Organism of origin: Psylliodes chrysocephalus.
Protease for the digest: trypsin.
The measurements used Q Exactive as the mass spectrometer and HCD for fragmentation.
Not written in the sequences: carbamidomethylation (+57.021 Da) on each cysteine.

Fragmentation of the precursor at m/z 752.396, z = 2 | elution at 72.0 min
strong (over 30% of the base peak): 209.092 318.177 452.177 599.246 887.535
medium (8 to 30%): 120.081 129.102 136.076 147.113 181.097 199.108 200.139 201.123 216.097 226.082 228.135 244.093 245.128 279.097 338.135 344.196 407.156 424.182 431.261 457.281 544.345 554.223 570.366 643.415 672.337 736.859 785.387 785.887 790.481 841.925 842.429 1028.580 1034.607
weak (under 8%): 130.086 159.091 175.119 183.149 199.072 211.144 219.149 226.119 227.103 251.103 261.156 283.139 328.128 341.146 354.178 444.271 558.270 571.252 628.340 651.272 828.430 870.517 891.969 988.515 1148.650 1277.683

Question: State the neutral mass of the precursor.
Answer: It is 1502.777 Da, since (m/z − 1.00728) × 2 gives that value.

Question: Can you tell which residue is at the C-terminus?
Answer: Residue: lysine (K).

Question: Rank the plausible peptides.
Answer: EPENFPFVLLGNK, 99%

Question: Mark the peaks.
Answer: y1 at 147.113; y2 at 261.156; y3 at 318.177; y4 at 431.261; y5 at 544.345; y6 at 643.415; y7 at 790.481; y8 at 887.535; y8(2+) at 444.271; y9 at 1034.607; y10 at 1148.650; y11 at 1277.683; b2 at 227.103; y1-H2O at 129.102; y1-NH3 at 130.086; b2-H2O at 209.092; b3-H2O at 338.135; b4-H2O at 452.177; b5-H2O at 599.246; a2 at 199.108; int(EN-CO) at 216.097; int(EN-H2O) at 226.082; int(EN) at 244.093; int(FP) at 245.128; int(PEN) at 341.146; int(PFV) at 344.196; int(PFVL) at 457.281; int(PFVLL) at 570.366; imm. F at 120.081

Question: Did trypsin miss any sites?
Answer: There are none.

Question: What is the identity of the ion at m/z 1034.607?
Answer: The ion y9 gives the peak at m/z 1034.607; it corresponds to the last 9 residues (FPFVLLGNK), charge 1+.